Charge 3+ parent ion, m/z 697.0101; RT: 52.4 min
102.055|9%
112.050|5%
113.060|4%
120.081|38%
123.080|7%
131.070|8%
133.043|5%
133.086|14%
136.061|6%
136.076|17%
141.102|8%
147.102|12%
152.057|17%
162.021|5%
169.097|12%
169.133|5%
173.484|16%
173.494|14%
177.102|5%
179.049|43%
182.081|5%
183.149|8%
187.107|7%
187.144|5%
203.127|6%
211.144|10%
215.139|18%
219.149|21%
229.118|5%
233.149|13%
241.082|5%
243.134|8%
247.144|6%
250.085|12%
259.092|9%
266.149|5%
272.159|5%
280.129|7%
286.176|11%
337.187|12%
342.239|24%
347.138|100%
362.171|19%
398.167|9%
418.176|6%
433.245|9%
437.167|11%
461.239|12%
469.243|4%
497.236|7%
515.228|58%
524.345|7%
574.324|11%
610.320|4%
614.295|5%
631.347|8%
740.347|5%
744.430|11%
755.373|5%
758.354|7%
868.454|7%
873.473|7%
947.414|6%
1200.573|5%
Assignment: FVDVLGLEEESLGSVPAPAC(cam)
How sure: 0.99
Modifications: carbamidomethylation on C20
Precursor mass error: -0.0 ppm
Share of listed intensity explained: 62%
From protein: Ubiquitin carboxyl-terminal hydrolase isozyme L1 (UCHL1, P09936)
Position in protein: 28-47
Residues the ladder does not order: F1-V2, E9-L12, G13-S14
Peak identities:
102.06	E immonium
120.08	F immonium
133.04	C(cam) immonium
141.10	internal PA-CO
169.10	internal PA
179.05	y1
187.11	internal SV
215.14	internal LE-CO
219.15	a2
241.08	internal EE-H2O
243.13	internal LE
247.14	b2
250.09	y2
259.09	internal EE
266.15	internal PAP
337.19	internal PAPA
347.14	y3
362.17	b3
418.18	y4
433.25	a4
461.24	b4
515.23	y5
574.32	b5
614.30	y6
631.35	b6
740.35	y8-H2O
744.43	b7
758.35	y8
873.47	b8
1200.57	b11-H2O

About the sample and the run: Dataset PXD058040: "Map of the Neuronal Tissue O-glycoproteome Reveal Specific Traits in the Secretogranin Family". The material is from Homo sapiens. Enzyme: trypsin. Fragmentation: HCD; instrument: Orbitrap Fusion.